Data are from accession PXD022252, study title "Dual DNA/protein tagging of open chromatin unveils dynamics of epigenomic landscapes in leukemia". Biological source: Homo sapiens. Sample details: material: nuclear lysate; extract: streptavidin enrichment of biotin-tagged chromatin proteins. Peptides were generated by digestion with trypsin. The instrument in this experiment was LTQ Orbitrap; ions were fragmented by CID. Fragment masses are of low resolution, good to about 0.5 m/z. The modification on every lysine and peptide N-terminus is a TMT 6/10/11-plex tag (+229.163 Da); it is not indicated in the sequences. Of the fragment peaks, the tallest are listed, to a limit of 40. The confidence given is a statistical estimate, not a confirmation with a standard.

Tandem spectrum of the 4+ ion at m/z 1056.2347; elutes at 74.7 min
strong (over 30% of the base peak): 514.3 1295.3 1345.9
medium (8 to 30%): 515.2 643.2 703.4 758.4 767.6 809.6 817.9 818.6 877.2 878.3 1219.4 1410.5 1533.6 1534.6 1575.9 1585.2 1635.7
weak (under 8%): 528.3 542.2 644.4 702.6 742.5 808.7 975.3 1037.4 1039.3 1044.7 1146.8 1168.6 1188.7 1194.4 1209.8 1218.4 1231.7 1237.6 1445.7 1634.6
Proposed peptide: GDSEDGSPSGTNAETPSGDDFSLSLADTNLPSEVEPELR
Assignment confidence: toss-up
Other possibilities: -
Precursor neutral mass: 4220.910 Da
Ions assigned: 514.3: y4; 643.2: y5; 742.5: y6; 528.3: y9++; 1168.6: y10; 877.2: b7; 1219.4: b11; 1533.6: b14; 1634.6: b15; 817.9: b15++; 1037.4: y9-H2O; 515.2: y4 M+1; 644.4: y5 M+1; 1534.6: b14 M+1